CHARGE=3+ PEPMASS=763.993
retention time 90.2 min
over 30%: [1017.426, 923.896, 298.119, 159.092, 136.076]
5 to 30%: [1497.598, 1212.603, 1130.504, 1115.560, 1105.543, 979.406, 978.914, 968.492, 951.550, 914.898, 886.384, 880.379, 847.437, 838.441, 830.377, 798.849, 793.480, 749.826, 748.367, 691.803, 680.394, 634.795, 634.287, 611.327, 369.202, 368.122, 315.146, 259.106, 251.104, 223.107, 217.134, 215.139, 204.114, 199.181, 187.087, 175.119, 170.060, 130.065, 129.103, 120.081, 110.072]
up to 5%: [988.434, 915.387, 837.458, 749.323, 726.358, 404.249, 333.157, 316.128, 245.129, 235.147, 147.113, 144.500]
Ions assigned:
175.12  y1
369.20  y3
611.33  y5
726.36  y6
886.38  y7
1017.43  y8
1130.50  y9
634.29  y10++
691.80  y11++
749.32  y12++
798.85  y13++
880.38  y14++
923.90  y15++
316.13  b2
914.90  y15-H2O++
915.39  y15-NH3++
978.91  y16-H2O++
979.41  y16-NH3++
298.12  b2-H2O
223.11  internal-SY-CO
251.10  internal-SY
315.15  internal-WQ
368.12  internal-DDH
110.07  H immonium
136.08  Y immonium
159.09  W immonium
749.83  y12++ isotope
Potential peptides: {"[Acetyl]-SWQSYVDDHLMC[Carbamidomethyl]DLEGHR": "99%"}
Explained intensity: 69%; Backbone bonds with an ion: 14 of 17; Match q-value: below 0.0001; Protein: Profilin (LOC101254907, A0A3Q7GZF4); Residues: 2-19; Measured neutral mass: 2288.957 Da
Probable second peptide in the scan: VPVTMYGVSGNYASALYISAVK (3+), giving y1 147.11, y4 404.25, y6 680.39, b7 748.37, y7 793.48, b8 847.44, y9 951.55

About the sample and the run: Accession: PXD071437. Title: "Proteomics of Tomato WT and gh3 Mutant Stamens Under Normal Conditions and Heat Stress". Material from Solanum lycopersicum was analysed. Recorded for this sample: strain: Micro-Tom; material: stamens from 10 mm floral buds. Protease: trypsin. Measurements were performed with Q Exactive as the instrument.